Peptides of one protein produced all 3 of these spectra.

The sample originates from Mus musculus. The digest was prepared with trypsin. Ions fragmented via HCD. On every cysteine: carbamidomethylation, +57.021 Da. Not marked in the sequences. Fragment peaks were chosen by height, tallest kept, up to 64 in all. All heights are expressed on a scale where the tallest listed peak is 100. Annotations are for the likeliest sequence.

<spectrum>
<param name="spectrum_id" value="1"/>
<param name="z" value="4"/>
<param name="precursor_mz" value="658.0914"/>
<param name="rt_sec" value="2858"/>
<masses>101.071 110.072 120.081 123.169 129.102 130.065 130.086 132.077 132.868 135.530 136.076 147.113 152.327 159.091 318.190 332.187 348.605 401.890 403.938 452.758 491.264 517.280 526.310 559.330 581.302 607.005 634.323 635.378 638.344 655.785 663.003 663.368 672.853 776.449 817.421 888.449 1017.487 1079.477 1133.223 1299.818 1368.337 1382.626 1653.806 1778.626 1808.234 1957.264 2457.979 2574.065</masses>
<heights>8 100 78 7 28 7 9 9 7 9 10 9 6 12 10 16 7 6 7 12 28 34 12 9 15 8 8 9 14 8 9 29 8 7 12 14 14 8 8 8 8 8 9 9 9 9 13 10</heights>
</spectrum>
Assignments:
| m/z | ion |
|---|---|
| 101.071 | Q immonium |
| 110.072 | H immonium |
| 129.102 | y1-H2O |
| 130.086 | y1-NH3 |
| 147.113 | y1 |
| 332.187 | b5²⁺ |
| 452.758 | b7²⁺ |
| 517.280 | b8²⁺ |
| 526.310 | b4 |
| 559.330 | y5 |
| 581.302 | b14³⁺ |
| 634.323 | y11²⁺ |
| 638.344 | b10²⁺ |
| 663.368 | b5 |
| 672.853 | b11-H2O²⁺ |
| 776.449 | b6 |
| 817.421 | y7 |
| 888.449 | y8 |
| 1017.487 | y9 |
Leading candidate: RLQQHIQELESHLEAEEGARQK (near certain)

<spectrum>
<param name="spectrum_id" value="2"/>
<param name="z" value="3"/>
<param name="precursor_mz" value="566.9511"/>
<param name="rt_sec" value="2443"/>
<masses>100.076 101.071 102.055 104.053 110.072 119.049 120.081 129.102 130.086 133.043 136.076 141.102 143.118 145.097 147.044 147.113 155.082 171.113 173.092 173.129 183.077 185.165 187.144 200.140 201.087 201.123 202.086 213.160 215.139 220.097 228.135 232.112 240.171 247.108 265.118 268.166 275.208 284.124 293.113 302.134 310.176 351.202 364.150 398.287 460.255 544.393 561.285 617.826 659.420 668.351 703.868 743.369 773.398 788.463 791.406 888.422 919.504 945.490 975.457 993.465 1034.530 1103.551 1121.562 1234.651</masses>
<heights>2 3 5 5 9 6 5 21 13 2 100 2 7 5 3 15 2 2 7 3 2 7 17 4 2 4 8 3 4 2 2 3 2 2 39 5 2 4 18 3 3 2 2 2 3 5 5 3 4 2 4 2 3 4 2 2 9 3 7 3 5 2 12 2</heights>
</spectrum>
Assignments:
| m/z | ion |
|---|---|
| 102.055 | E immonium |
| 104.053 | M immonium |
| 129.102 | y1-H2O |
| 130.086 | y1-NH3 |
| 136.076 | Y immonium |
| 145.097 | int. AT-CO |
| 147.113 | y1 |
| 155.082 | int. AT-H2O |
| 173.092 | int. AT |
| 173.129 | int. IS-CO |
| 183.077 | int. EA-H2O |
| 187.144 | int. TI-CO |
| 201.087 | int. EA |
| 201.123 | int. IS |
| 215.139 | int. TI |
| 265.118 | a2 |
| 275.208 | y2 |
| 284.124 | int. EAT-H2O |
| 293.113 | b2 |
| 302.134 | int. EAT |
| 364.150 | b3 |
| 398.287 | int. RLK |
| 460.255 | y7²⁺ |
| 544.393 | y4 |
| 561.285 | y9²⁺ |
| 617.826 | y10²⁺ |
| 659.420 | y5 |
| 668.351 | y11²⁺ |
| 703.868 | y12²⁺ |
| 788.463 | y6 |
| 919.504 | y7 |
| 1034.530 | y8 |
| 1103.551 | y9-H2O |
| 1121.562 | y9 |
| 1234.651 | y10 |
Leading candidate: YEATISDMEDRLKK (near certain)

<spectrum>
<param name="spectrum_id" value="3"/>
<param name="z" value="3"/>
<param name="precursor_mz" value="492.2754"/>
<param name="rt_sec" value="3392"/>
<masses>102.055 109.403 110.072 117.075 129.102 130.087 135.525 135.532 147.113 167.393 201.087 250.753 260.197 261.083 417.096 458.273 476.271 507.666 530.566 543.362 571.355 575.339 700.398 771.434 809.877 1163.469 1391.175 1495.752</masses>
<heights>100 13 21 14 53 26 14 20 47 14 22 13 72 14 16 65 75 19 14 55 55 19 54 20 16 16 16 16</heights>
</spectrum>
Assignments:
| m/z | ion |
|---|---|
| 102.055 | E immonium |
| 129.102 | y1-H2O |
| 130.087 | y1-NH3 |
| 147.113 | y1 |
| 201.087 | int. EA |
| 260.197 | y2 |
| 458.273 | b4 |
| 476.271 | y4 |
| 543.362 | a5 |
| 571.355 | b5 |
| 575.339 | y5 |
| 700.398 | b6 |
| 771.434 | b7 |
Leading candidate: TRLSLEAEVSELK (near certain)

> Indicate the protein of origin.
Myosin-14 (Myh14, Q6URW6).